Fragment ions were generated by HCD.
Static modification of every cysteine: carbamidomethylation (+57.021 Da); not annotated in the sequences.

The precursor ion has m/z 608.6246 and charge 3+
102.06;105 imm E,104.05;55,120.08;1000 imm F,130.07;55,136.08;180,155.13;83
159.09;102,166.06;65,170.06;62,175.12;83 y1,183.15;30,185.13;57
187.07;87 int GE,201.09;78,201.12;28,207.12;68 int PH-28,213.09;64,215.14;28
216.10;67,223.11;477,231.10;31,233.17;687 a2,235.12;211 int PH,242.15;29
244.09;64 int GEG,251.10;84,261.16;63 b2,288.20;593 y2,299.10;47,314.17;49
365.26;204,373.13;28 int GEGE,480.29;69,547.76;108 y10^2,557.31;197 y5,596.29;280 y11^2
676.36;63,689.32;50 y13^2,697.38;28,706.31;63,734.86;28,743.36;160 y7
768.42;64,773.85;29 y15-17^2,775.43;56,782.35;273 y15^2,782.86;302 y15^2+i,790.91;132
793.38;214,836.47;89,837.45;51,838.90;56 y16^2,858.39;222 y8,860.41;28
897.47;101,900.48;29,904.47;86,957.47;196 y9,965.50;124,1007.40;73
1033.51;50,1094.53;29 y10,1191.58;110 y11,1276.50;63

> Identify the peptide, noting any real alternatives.
FIGEGEPHVDGEPGDLR (prob. 99%)

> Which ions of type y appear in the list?
y1, y2, y5, y7, y8, y9, y10, y11, y13, y15 and y16.